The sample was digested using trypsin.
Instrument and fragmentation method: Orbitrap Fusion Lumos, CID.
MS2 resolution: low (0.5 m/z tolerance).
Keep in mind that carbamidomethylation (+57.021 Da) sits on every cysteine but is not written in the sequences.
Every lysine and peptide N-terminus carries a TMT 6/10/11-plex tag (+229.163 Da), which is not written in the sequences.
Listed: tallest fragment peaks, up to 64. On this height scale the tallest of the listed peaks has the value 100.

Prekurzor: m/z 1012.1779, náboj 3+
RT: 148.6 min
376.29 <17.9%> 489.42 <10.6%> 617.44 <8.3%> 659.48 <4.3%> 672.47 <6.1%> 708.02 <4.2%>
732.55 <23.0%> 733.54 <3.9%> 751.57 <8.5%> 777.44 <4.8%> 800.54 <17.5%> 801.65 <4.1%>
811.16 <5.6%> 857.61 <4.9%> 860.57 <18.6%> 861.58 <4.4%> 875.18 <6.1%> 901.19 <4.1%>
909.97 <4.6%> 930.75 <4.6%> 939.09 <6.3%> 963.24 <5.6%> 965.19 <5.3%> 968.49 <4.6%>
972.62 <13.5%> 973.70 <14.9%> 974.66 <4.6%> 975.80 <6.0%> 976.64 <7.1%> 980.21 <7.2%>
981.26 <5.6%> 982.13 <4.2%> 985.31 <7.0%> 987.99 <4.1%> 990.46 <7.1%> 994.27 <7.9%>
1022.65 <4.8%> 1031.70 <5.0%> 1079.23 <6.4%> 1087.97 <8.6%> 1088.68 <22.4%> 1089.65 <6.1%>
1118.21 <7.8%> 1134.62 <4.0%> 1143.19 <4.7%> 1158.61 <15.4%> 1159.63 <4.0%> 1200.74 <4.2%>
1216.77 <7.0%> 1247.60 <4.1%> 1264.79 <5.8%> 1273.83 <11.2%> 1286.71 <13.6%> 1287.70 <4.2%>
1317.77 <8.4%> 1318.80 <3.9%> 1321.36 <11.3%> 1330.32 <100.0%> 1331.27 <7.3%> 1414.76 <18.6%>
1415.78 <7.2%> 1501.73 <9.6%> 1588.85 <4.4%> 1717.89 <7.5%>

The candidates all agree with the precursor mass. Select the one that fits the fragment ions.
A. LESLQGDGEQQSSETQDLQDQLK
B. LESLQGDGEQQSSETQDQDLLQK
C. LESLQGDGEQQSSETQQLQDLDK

Answer: A
Matched b and y ions: 25 for A, 23 for B and 21 for C.

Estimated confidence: very strong, 99%
Matched peaks: 376.29 (y1) | 489.42 (y2) | 617.44 (y3) | 659.48 (y9++) | 672.47 (b4) | 708.02 (b11++) | 732.55 (y4) | 733.54 (y4 iso1) | 751.57 (b12++) | 800.54 (b5) | 801.65 (b5 iso1) | 811.16 (y12++) | 857.61 (b6) | 860.57 (y5) | 861.58 (y5 iso1) | 875.18 (y13++) | 909.97 (b15++) | 939.09 (y14++) | 965.19 (b16-H2O++) | 972.62 (b7) | 973.70 (y6) | 974.66 (y6 iso1) | 1022.65 (b17-H2O++) | 1031.70 (b17++) | 1079.23 (b18-H2O++) | 1087.97 (b18++) | 1088.68 (y7) | 1118.21 (y18++) | 1143.19 (b19-H2O++) | 1158.61 (b9) | 1159.63 (b9 iso1) | 1200.74 (b20-H2O++) | 1216.77 (y8) | 1264.79 (b21-H2O++) | 1273.83 (b21++) | 1286.71 (b10) | 1287.70 (b10 iso1) | 1317.77 (y9) | 1318.80 (y9 iso1) | 1321.36 (b22-H2O++) | 1330.32 (b22++) | 1414.76 (b11) | 1415.78 (b11 iso1) | 1501.73 (b12) | 1588.85 (b13) | 1717.89 (b14)